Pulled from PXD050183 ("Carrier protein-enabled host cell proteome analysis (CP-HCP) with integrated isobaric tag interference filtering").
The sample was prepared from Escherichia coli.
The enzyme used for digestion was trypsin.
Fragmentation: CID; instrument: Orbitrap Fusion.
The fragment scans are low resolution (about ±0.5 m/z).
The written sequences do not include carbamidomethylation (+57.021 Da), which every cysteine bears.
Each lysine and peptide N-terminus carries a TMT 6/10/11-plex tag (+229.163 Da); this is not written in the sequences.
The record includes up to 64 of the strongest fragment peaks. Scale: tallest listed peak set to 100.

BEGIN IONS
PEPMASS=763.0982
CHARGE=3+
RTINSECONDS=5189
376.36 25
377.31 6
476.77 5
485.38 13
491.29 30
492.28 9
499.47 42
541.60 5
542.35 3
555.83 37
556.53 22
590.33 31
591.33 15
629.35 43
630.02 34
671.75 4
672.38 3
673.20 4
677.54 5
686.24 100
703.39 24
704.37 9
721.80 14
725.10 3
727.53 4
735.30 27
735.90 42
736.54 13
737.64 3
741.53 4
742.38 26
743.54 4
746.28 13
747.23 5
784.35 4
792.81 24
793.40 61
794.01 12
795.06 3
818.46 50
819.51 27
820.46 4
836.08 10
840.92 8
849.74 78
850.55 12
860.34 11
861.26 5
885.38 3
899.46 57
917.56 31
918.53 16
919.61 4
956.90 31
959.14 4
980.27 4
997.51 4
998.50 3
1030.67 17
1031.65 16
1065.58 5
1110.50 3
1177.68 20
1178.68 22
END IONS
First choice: VSGGTDNHLFLVDLVDK
Match confidence: very high
Molecular formula: C97[13C]8H169N23[15N]2O31
Precursor mass error: +4.5 ppm
Species: Escherichia coli
Neutral mass: 2286.273 Da
Residues whose order the peaks leave open: V1-D6
Marked peaks: 376.36: y_1, 377.31: y_1 13C, 491.29: y_2, 492.28: y_2 13C, 499.47: b_8(2+), 555.83: b_9(2+), 590.33: y_3, 591.33: y_3 13C, 629.35: b_10(2+), 686.24: b_11(2+), 703.39: y_4, 704.37: y_4 13C, 735.90: b_12(2+), 746.28: b_6, 747.23: b_6 13C, 793.40: b_13(2+), 818.46: y_5, 819.51: y_5 13C, 849.74: b_14(2+), 860.34: b_7, 861.26: b_7 13C, 899.46: b_15(2+), 917.56: y_6, 918.53: y_6 13C, 956.90: b_16(2+), 997.51: b_8, 998.50: b_8 13C, 1030.67: y_7, 1110.50: b_9, 1177.68: y_8